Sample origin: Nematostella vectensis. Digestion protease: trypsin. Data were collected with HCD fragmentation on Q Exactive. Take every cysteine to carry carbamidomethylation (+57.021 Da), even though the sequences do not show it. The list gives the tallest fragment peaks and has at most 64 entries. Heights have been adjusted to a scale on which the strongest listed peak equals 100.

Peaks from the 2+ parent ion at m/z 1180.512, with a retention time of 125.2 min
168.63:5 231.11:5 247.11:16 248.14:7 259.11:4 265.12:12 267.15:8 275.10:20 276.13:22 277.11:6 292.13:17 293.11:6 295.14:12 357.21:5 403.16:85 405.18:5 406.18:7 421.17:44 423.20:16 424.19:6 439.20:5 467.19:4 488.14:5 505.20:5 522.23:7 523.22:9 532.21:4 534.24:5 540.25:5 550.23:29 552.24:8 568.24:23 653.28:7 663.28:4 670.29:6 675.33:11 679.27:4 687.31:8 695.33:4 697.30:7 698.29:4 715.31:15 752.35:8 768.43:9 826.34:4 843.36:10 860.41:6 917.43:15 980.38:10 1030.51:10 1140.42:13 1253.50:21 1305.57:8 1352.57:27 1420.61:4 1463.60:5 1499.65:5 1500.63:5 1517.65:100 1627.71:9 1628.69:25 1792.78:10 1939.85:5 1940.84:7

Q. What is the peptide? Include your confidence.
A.
1. EYQFFQPDCDLGGGAHCIVF [99%]

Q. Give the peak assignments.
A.
m/z 248.14: internal QF-CO
m/z 265.12: a2
m/z 267.15: internal FF-CO
m/z 275.10: b2-H2O
m/z 276.13: internal QF
m/z 292.13: internal YQ
m/z 293.11: b2
m/z 295.14: internal FF
m/z 403.16: b3-H2O
m/z 421.17: b3
m/z 423.20: internal QFF
m/z 439.20: internal YQF
m/z 488.14: internal PDCD
m/z 540.25: a4
m/z 550.23: b4-H2O
m/z 568.24: b4
m/z 675.33: y5
m/z 687.31: a5
m/z 697.30: b5-H2O
m/z 698.29: b5-NH3
m/z 715.31: b5
m/z 826.34: b6-NH3
m/z 843.36: b6
m/z 860.41: y8
m/z 917.43: y9
m/z 1030.51: y10
m/z 1305.57: y12
m/z 1420.61: y13
m/z 1499.65: y14-H2O
m/z 1517.65: y14
m/z 1627.71: y15-H2O
m/z 1628.69: y15-NH3
m/z 1792.78: y16
m/z 1939.85: y17
m/z 1940.84: y17 isotope

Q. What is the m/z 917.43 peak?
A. Ion y9 is the peak at m/z 917.43: the last 9 residues (GGGAHCIVF), charge 1+.

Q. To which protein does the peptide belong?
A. TCTP domain-containing protein (NEMVEDRAFT_v1g132059, A7SUA9), residues 94 to 113.